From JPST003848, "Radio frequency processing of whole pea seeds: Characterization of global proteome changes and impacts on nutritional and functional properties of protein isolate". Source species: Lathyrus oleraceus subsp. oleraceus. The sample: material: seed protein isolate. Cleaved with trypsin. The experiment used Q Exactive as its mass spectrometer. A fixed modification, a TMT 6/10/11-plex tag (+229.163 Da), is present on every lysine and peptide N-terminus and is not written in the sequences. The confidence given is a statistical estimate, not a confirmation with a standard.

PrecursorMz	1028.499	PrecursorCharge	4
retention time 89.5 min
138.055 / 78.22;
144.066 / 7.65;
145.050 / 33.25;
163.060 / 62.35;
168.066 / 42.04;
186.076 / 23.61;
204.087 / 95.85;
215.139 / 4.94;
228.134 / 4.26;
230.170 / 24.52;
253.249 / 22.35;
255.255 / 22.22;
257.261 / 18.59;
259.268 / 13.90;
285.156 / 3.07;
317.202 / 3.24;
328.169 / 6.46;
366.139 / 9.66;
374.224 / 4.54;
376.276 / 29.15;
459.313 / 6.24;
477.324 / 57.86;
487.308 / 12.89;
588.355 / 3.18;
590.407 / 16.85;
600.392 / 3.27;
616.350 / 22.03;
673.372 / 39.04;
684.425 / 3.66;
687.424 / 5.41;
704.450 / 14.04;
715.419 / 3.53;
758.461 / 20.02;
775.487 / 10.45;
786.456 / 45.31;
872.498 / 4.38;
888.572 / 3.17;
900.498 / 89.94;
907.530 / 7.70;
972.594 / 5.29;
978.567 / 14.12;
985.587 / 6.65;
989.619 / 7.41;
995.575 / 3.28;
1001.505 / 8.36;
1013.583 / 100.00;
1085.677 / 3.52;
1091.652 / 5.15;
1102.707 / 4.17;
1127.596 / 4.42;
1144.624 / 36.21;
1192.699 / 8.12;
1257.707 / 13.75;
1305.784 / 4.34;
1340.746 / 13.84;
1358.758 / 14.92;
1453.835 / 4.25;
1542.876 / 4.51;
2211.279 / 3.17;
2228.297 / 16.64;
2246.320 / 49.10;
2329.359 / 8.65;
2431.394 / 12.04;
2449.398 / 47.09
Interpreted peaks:
ion	m/z
oxonium HexNAc fragment	138.055
oxonium HexNAc fragment	144.066
oxonium HexNAc-2H2O	168.066
oxonium HexNAc-H2O	186.076
oxonium HexNAc	204.087
int. LT	215.139
int. LN	228.134
intact tag	230.170
int. GLN	285.156
b1	317.202
oxonium HexHexNAc	366.139
b2	374.224
y1	376.276
a3	459.313
y2	477.324
b3	487.308
a4	588.355
y3	590.407
b4	616.350
b5	673.372
y4-NH3	687.424
y4	704.450
y5-NH3	758.461
y5	775.487
b6	786.456
a7	872.498
y6	888.572
b7	900.498
y7-NH3	972.594
a8	985.587
y7	989.619
b8-H2O	995.575
b8	1013.583
y8-NH3	1085.677
y8	1102.707
b9-NH3	1127.596
b9	1144.624
b10	1257.707
b11-H2O	1340.746
b11	1358.758
b12-H2O	1453.835
b13	1542.876
Y0	2246.320
Y1	2449.398
Best candidate: SGLEGLNLMLTLAN[Glycan:HexNAc2Hex9]ITK - good
PTMs: an N-glycan of composition HexNAc2Hex9 on N14; Elemental formula: C164[13C]8H294N24[15N]2O84S; Calculated mass: 4109.9463 Da; Share of listed intensity explained: 78%; Measured neutral mass: 4109.967 Da